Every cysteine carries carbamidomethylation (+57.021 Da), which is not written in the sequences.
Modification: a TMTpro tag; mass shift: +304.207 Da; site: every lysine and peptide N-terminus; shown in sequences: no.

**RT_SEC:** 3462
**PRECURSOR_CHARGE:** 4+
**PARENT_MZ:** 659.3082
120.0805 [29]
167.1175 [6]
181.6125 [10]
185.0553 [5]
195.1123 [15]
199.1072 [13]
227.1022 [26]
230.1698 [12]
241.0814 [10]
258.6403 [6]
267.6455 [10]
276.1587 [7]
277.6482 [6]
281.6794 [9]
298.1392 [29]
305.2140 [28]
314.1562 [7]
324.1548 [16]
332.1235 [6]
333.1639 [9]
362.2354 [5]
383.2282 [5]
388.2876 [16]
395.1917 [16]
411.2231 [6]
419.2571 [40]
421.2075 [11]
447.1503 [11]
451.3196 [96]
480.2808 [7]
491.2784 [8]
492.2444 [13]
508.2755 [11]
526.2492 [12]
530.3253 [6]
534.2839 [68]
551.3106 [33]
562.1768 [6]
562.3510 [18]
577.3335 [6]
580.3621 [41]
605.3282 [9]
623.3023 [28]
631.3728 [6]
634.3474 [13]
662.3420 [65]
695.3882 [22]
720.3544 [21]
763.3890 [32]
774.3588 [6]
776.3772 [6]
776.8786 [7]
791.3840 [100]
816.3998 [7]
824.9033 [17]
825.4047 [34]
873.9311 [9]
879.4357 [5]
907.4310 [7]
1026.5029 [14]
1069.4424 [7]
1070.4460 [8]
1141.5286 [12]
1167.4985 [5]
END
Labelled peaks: 451.32: y1 +K | 580.36: y2 +E | 695.39: y3 +D | 419.26: b1 +N | 534.28: b2 +D | 662.34: b3 +Q | 791.38: b4 +E | 562.35: y2-H2O | 281.68: y2-H2O^2 | 879.44: y5-H3PO4 | 1026.50: y6-H3PO4 | 1141.53: y7-H3PO4 | 776.38: y11-H3PO4^2 | 824.90: y12-H3PO4^2 | 774.36: b4-NH3 | 634.35: a3 | 763.39: a4 | 167.12: int PP-CO | 195.11: int PP | 199.11: int EP-CO | 227.10: int EP | 298.14: int PEA | 324.15: int EPP | 395.19: int PPEA | 411.22: int PEAL | 421.21: int EPPP | 492.24: int PPPEA | 508.28: int PPEAL | 526.25: int PEALD | 605.33: int PPPEAL | 623.30: int PPEALD | 120.08: imm(F) | 305.21: whole tag | 776.88: y11-H3PO4^2 iso1
Call: NDQEPPPEALDFS[Phospho]DDEK, confident
Mods: phosphorylation on S13; Formula: C98[13C]14H171N22[15N]4O44P; Error: +0.2 ppm; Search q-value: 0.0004; Organism: Homo sapiens

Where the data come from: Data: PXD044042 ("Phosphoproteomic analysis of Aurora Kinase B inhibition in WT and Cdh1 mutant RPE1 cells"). Source species: Homo sapiens. Sample details: strain: RPE1; material: cells; tmt mix: wild type and Cdh1 mutant, barasertib and untreated. Protein cleavage by trypsin. Fragmentation by HCD; spectra measured on Orbitrap Eclipse.